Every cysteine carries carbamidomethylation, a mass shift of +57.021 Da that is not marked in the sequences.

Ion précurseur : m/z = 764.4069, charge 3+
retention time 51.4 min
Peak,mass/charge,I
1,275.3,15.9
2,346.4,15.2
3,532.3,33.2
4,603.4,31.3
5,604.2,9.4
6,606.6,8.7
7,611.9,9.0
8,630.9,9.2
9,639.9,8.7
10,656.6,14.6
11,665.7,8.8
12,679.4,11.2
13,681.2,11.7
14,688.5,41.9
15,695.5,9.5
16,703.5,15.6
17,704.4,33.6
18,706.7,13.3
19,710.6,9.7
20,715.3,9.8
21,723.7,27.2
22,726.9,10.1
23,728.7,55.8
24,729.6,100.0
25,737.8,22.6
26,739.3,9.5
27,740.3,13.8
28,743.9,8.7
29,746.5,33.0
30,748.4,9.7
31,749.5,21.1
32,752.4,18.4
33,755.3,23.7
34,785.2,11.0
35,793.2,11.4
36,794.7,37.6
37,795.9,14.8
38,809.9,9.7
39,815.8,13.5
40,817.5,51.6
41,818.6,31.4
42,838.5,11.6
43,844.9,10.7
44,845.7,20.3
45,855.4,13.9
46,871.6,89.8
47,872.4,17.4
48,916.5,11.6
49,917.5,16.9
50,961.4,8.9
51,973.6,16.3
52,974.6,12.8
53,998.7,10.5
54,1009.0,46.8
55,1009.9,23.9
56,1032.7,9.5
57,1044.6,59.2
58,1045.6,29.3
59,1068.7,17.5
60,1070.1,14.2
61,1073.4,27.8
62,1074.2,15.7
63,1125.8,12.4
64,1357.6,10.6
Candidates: {"VPAYLAIPDAGGYSVLTAWAAGK": "high, 99%"}
Molecular formula: C108H163N25O30 | Precursor error: -0.4 ppm | Share of listed intensity explained: 42% | Cleavages seen: 10 of 22 | Residues the ladder does not order: V1-G11, G12-S14
Labelled peaks: y3 (275.3), y5 (532.3), y6 (603.4), y7 (704.4), y8 (817.5), y9 (916.5), b11 (1068.7), b14(2+) (688.5), b16(2+) (794.7), b19(2+) (973.6), b20(2+) (1009.0), b21(2+) (1044.6), b22(2+) (1073.4), b14-H2O(2+) (679.4), b18-H2O(2+) (871.6), y6 iso1 (604.2), y8 iso1 (818.6)

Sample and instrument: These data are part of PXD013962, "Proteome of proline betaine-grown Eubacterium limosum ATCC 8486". The sample under study is from Eubacterium limosum. Sample details: strain: ATCC 8486; material: cells; medium: defined medium with 50 mM proline betaine; treatment: growth substrate proline betaine. Digestion: trypsin. The instrument in this experiment was Orbitrap Fusion. Fragment m/z values are accurate only to about 0.5.